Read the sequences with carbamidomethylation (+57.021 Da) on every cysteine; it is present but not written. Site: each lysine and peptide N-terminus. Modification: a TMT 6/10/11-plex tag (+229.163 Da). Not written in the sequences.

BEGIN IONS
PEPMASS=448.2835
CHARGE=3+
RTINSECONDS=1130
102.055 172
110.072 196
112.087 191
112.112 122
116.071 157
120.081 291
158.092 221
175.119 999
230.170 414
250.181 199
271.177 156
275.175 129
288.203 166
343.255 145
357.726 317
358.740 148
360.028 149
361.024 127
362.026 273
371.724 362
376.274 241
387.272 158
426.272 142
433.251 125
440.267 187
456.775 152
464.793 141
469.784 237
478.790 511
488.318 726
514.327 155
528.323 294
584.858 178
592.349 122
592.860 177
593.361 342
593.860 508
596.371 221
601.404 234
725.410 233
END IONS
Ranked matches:
1. LRNEITVLR, probability 0.99
PTMs: only the fixed ones
Monoisotopic mass: 1341.8295 Da
Precursor error: -0.6 ppm
Backbone bonds with an ion: 7 of 8
Protein: CAP-Gly domain-containing linker protein 1 (CLIP1, O42184)
Position in protein: 1243-1251
Observed mass: 1341.829 Da
Identified fragments: immonium E = 102.055; immonium R-NH3 = 112.087; y1-NH3+ = 158.092; y1+ = 175.119; intact tag = 230.170; b2++ = 250.181; y2-NH3+ = 271.177; y2+ = 288.203; b1+ = 343.255; b4++ = 371.724; y3+ = 387.272; b6-H2O++ = 469.784; b6++ = 478.790; y4+ = 488.318; b7++ = 528.323; b3-NH3+ = 596.371; y5+ = 601.404; b4-NH3+ = 725.410

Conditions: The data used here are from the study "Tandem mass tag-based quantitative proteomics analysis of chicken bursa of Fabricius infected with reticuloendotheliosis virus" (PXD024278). Derived from Gallus gallus. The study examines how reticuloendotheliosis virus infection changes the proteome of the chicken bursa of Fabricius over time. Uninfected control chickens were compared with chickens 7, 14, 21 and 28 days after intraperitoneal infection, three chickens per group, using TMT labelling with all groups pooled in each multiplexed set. Experimental condition: strain: specific-pathogen-free chicken; material: bursa of Fabricius; fraction: 5. The sample was digested using trypsin. Run on Q Exactive Plus, fragmented with HCD.